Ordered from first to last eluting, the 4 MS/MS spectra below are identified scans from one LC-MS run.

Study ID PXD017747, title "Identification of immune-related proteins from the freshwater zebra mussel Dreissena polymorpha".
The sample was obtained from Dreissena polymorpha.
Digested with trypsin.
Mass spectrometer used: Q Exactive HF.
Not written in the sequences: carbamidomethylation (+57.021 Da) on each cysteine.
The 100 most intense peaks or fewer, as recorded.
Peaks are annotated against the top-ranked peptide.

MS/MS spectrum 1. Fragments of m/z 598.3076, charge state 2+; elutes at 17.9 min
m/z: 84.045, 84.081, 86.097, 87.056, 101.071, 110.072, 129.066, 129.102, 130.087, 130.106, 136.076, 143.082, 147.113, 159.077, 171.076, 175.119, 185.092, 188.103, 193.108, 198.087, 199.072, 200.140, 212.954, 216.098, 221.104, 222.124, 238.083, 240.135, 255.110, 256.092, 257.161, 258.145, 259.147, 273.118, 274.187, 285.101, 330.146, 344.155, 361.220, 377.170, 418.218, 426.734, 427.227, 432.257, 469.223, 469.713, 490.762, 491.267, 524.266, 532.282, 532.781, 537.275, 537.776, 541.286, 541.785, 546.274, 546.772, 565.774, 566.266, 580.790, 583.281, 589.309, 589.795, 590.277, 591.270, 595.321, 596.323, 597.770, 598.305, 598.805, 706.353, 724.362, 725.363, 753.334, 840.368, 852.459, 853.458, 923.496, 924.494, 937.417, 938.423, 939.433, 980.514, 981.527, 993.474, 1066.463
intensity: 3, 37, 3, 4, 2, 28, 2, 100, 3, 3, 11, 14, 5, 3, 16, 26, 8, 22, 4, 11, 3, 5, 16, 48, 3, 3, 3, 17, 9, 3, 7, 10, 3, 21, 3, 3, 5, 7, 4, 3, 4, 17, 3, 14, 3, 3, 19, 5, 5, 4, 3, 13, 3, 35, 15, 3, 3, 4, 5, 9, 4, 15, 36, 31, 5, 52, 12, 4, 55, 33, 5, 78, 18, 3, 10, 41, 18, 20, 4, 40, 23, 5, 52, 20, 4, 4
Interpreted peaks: 175.119 y1 +R; 274.187 y2 +V; 361.220 y3 +S; 432.257 y4 +A; 595.321 y5 +Y; 724.362 y6 +E; 852.459 y7 +K; 426.734 y7++; 923.496 y8 +A; 980.514 y9 +G; 490.762 y9++; 541.286 y10++ +T; 216.098 b2 +NT; 273.118 b3 +G; 344.155 b4 +A; 257.161 y2-NH3; 706.353 y6-H2O; 418.218 y7-NH3++; 532.282 y10-H2O++; 198.087 b2-H2O; 199.072 b2-NH3; 255.110 b3-H2O; 256.092 b3-NH3; 583.281 b6-H2O; 87.056 a1; 188.103 a2; 589.795 prec-NH3++; 598.305 prec++; 101.071 internal GA-CO; 129.066 internal GA; 159.077 internal TG; 200.140 internal AK; 240.135 internal KE-H2O; 258.145 internal KE; 84.045 E-H2O immonium; 84.081 K-NH3 immonium; 136.076 Y immonium; 259.147 internal KE M+1; 491.267 y9++ M+1; 532.781 y10-H2O++ M+1; 541.785 y10++ M+1; 596.323 y5 M+1; 598.805 prec++ M+1; 725.363 y6 M+1; 853.458 y7 M+1; 924.494 y8 M+1; 981.527 y9 M+1
Possible identities:
1. NTGAKEYASVR: 99%
Formula: C50H82N16O18 | Calculated mass: 1194.5993 Da | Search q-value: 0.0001 | Protein match: Uncharacterized protein (DPMN_108715, A0A9D4K9F4) | Species: Dreissena polymorpha

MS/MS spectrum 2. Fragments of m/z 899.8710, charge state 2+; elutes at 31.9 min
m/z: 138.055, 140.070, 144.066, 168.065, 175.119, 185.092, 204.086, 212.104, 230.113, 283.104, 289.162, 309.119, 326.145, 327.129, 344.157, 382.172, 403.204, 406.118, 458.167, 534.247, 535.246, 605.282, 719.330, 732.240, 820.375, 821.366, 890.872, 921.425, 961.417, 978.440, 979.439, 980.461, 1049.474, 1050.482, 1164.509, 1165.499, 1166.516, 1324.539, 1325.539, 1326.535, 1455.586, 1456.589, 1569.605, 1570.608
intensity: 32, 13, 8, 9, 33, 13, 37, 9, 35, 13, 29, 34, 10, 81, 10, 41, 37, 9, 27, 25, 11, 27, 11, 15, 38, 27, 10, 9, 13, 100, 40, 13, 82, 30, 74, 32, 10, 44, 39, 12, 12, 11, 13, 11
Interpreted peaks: 175.119 y1 +R; 289.162 y3 +GG; 403.204 y4 +N; 534.247 y5 +M; 605.282 y6 +A; 719.330 y7 +N; 820.375 y8 +T; 921.425 y9 +T; 978.440 y10 +G; 1049.474 y11 +A; 1164.509 y12 +D; 1324.539 y13 +C; 1455.586 y14 +M; 1569.605 y15 +N; 230.113 b2 +QT; 344.157 b3 +N; 961.417 y10-NH3; 212.104 b2-H2O; 326.145 b3-H2O; 327.129 b3-NH3; 458.167 b4-NH3; 732.240 b6-H2O; 890.872 prec-H2O++; 535.246 y5 M+1; 979.439 y10 M+1; 1050.482 y11 M+1; 1325.539 y13 M+1; 1326.535 y13 M+2; 1456.589 y14 M+1; 1570.608 y15 M+1
Possible identities:
1. QTNMCDAGTTNAMNGGR: 99%
Formula: C66H111N25O28S3 | Calculated mass: 1797.7193 Da | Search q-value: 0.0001 | Protein match: EGF-like domain-containing protein (DPMN_004896, A0A9D4MSG1) | Species: Dreissena polymorpha

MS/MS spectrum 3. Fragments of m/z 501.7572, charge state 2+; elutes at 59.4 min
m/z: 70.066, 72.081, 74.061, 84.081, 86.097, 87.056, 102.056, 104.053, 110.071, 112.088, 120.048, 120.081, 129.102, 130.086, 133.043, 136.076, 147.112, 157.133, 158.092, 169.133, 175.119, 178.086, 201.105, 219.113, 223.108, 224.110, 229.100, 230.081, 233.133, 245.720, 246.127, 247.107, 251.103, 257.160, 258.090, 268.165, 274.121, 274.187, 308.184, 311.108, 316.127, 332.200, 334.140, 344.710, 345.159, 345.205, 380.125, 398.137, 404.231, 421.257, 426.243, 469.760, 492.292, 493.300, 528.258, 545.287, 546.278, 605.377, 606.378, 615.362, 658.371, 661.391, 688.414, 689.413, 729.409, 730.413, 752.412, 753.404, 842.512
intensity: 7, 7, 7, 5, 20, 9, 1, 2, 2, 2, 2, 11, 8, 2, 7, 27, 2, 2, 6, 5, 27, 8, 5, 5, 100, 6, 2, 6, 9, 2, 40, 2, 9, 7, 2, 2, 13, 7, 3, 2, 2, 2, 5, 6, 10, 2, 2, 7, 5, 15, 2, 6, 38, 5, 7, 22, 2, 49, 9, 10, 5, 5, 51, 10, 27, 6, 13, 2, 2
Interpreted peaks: 175.119 y1 +R; 274.187 y2 +V; 421.257 y3 +F; 492.292 y4 +A; 605.377 y5 +L; 752.412 y6 +M[Oxidation]; 251.103 b2 +SY; 398.137 b3 +M[Oxidation]; 158.092 y1-NH3; 257.160 y2-NH3; 404.231 y3-NH3; 688.414 y6-CH4SO; 334.140 b3-CH4SO; 380.125 b3-H2O; 223.108 a2; 469.760 prec-CH4SO++; 219.113 internal AF; 311.108 internal YM[Oxidation]; 332.200 internal LAF; 72.081 V immonium; 86.097 L/I immonium; 104.053 M immonium; 112.088 R-NH3 immonium; 120.081 F immonium; 136.076 Y immonium; 224.110 a2 M+1; 493.300 y4 M+1; 606.378 y5 M+1; 689.413 y6-CH4SO M+1
Possible identities:
1. SYM[Oxidation]LAFVR: 99%
Formula: C46H71N11O12S | Calculated mass: 1001.5004 Da | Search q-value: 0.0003 | Protein match: Vitellogenin domain-containing protein (DPMN_192633, A0A9D4BFA6) | Species: Dreissena polymorpha

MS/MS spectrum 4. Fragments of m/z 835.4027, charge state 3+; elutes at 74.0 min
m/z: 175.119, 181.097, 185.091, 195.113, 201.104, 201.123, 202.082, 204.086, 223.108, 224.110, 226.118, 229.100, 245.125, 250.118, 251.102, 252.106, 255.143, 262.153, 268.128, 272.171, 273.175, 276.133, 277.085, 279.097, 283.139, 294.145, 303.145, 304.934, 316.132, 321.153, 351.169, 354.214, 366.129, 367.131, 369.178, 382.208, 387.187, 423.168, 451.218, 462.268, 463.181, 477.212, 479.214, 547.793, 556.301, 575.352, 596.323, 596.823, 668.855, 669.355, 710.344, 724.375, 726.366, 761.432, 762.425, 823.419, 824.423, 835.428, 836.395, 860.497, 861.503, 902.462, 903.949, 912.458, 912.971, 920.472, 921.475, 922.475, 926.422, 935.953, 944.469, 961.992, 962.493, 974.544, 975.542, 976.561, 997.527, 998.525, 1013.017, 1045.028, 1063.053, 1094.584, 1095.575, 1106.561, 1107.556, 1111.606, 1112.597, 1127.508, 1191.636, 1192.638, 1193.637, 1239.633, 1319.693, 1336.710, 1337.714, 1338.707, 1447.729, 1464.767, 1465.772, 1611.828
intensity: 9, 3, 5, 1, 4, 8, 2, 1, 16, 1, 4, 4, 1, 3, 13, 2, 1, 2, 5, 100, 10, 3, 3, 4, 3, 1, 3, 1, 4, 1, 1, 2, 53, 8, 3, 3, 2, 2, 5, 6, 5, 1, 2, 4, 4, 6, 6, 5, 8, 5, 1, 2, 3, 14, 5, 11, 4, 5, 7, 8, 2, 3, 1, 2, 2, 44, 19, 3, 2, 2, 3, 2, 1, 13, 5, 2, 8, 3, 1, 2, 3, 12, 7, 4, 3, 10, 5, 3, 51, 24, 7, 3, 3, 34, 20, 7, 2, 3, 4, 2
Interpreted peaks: 175.119 y1 +R; 262.153 y2 +S; 462.268 y4 +SL; 575.352 y5 +L; 761.432 y6 +W; 860.497 y7 +V; 974.544 y8 +N; 1111.606 y9 +H; 556.301 y9++; 1336.710 y11 +PQ; 668.855 y11++; 1464.767 y12 +Q; 1611.828 y13 +F; 944.469 y15++ +EM[Oxidation]; 229.100 b2 +MP; 316.132 b3 +S; 245.125 y2-NH3; 1094.584 y9-NH3; 547.793 y9-NH3++; 1319.693 y11-NH3; 1447.729 y12-NH3; 724.375 y12-NH3++; 912.458 y15-CH4SO++; 935.953 y15-NH3++; 201.104 a2; 387.187 internal PSTT; 423.168 internal M[Oxidation]FQ; 669.355 y11++ M+1; 861.503 y7 M+1; 975.542 y8 M+1; 1337.714 y11 M+1; 1338.707 y11 M+2; 1465.772 y12 M+1
Possible identities:
1. MPSTTVEM[Oxidation]FQPQHNVWLSLSR: 90%
Formula: C110H170N30O33S2 | Calculated mass: 2503.1988 Da | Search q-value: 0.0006 | Protein match: Uncharacterized protein (DPMN_131114, A0A9D4H414) | Species: Dreissena polymorpha
Probably co-isolated: SYDIPPPALELSDPR [z=2] - 251.102 b2; 272.171 y2; 366.129 b3; 479.214 b4; 997.527 y9; 1191.636 y11